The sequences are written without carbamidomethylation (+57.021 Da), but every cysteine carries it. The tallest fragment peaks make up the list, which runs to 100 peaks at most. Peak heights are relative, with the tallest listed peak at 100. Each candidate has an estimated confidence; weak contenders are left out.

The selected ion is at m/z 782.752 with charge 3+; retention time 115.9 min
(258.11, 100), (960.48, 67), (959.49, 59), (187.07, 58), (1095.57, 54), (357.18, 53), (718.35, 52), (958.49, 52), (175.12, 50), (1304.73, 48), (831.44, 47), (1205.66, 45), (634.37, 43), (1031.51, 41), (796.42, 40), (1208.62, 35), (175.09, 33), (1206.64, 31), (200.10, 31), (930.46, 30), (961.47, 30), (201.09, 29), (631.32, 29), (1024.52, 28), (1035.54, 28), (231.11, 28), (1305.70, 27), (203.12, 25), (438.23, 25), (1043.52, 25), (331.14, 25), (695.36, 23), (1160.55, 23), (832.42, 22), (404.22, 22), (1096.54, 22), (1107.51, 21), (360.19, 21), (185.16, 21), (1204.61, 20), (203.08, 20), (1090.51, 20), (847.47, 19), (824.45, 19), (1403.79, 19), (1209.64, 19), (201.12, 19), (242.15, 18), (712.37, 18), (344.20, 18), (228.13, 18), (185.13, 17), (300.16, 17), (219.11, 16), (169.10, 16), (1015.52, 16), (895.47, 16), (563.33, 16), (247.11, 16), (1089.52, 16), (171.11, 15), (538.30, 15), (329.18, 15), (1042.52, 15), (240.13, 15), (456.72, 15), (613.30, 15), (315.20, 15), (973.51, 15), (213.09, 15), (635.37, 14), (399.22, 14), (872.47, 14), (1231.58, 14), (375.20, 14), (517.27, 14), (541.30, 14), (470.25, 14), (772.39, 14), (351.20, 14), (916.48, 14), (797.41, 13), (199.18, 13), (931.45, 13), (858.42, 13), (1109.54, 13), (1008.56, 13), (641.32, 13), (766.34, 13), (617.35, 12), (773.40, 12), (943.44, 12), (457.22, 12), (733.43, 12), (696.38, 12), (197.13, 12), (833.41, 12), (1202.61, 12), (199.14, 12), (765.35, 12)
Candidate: MAQALAGYHVVGLSTNVAFLQR - 0.99
Modified residues: none | Molecular formula: C105H168N30O29S | Calculated mass: 2345.2314 Da | Bond coverage: 12 of 21 | Protein match: Acetyl-CoA carboxylase, biotin carboxylase subunit (accC, Q1LQT2) | Protein positions: 415-436 | Measured neutral mass: 2345.234 Da | Stretches of unproven order: M1-A2, A4-L5, A6-H9, G12-L13, S14-T15, F19-Q21
Peaks accounted for:
- y1, 175.12
- y4, 563.33
- y5, 634.37
- y6, 733.43
- y7, 847.47
- y9, 1035.54
- y11, 1205.66
- y12, 1304.73
- y13, 1403.79
- y17++, 916.48
- y19++, 1008.56
- b2, 203.08
- b3, 331.14
- b9, 943.44
- b10, 1042.52
- y5-NH3, 617.35
- y16-NH3++, 872.47
- b10-H2O, 1024.52
- a2, 175.09

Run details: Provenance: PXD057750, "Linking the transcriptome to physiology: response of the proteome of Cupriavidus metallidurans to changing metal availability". Organism: Cupriavidus metallidurans CH34. Experimental condition: medium: Tris-buffered mineral salt medium with sodium gluconate. Proteins were digested with trypsin. Fragmentation by HCD; spectra measured on Orbitrap Exploris 480.